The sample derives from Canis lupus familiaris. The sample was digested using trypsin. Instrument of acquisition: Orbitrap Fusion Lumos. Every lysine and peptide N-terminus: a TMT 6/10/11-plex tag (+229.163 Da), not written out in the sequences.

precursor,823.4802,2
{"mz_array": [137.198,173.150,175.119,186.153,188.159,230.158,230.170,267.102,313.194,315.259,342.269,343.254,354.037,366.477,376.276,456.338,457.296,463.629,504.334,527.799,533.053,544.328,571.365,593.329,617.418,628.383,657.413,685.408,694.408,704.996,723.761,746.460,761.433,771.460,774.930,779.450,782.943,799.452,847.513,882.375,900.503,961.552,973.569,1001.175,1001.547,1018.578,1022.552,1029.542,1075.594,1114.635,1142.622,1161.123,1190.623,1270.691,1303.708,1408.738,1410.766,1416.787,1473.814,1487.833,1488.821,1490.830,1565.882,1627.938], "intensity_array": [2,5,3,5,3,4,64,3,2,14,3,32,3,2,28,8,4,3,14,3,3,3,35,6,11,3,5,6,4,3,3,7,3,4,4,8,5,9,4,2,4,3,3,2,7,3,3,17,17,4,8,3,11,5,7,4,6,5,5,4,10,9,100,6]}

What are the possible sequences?
LLDGGNTEIQK 99%

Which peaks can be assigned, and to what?
whole tag = 230.170; b3 = 571.365; b1 = 343.254; y1 = 376.276; b8 = 1029.542; y8 = 1075.594; y2 = 504.334; a1 = 315.259; y9 = 1190.623; y3 = 617.418; b6 = 799.452; b2 = 456.338; b9 = 1142.622; y10 = 1303.708; y7-NH3 = 1001.547; y4 = 746.460; b5 = 685.408; a5 = 657.413; b10 = 1270.691; b7 = 900.503; a9 = 1114.635; y5 = 847.513; a6 = 771.460; y6 = 961.552; b4 = 628.383; y7 = 1018.578

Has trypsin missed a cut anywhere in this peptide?
The peptide contains none.